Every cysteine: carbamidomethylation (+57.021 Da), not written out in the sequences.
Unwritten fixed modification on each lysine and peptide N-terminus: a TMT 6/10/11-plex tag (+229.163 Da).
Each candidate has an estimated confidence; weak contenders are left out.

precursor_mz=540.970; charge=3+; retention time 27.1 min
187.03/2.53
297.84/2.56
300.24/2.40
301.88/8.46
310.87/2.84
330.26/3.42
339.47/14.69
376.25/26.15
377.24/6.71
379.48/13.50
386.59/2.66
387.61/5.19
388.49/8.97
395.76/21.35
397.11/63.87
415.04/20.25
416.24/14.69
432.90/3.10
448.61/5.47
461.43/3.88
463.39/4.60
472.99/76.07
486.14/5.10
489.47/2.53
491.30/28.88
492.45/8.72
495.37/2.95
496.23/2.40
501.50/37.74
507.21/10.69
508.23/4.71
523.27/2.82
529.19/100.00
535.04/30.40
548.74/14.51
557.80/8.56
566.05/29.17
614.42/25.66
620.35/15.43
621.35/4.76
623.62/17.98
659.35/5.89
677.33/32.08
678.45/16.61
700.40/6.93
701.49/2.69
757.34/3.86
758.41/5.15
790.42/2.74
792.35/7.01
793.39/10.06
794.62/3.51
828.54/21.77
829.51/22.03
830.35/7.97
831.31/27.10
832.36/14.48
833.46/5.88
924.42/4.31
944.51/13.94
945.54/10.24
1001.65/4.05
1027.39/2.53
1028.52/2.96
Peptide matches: {"IEEVMIGEDK": 0.99}
Modified residues: only the fixed ones
Molecular formula: C65[13C]8H123N13[15N]2O23S
Calculated monoisotopic mass: 1619.8846 Da
Intensity explained: 52%
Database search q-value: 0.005
From protein: T-complex protein 1 subunit beta (CCT2, P78371)
Location: 349-358
Organism: Homo sapiens
Neutral mass: 1619.888 Da
Specificity: one end was not made by the enzyme
Order not shown by the fragments: I1-V4
Annotated peaks: y1 (376.25), y1 isotope (377.24), y5^2 (395.76), y6^2 (461.43), b6^2 (472.99), y2 (491.30), y2 isotope (492.45), b7^2 (501.50), p-18^3 (535.04), b8^2 (566.05), b9-18^2 (614.42), y3 (620.35), y3 isotope (621.35), b9^2 (623.62), y4-18 (659.35), y4 (677.33), y4 isotope (678.45), b4 (700.40), b4 isotope (701.49), y5 (790.42), b5 (831.31), b5 isotope (832.36), b6 (944.51), b6 isotope (945.54), b7 (1001.65)

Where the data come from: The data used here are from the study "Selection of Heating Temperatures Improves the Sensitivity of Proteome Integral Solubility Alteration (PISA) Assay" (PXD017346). Species of origin: Homo sapiens. Sample details: material: cell line lysate. Digestion of the proteins employed trypsin. The instrument was Orbitrap Fusion, and the fragmentation method was CID. Fragment m/z values are accurate only to about 0.5.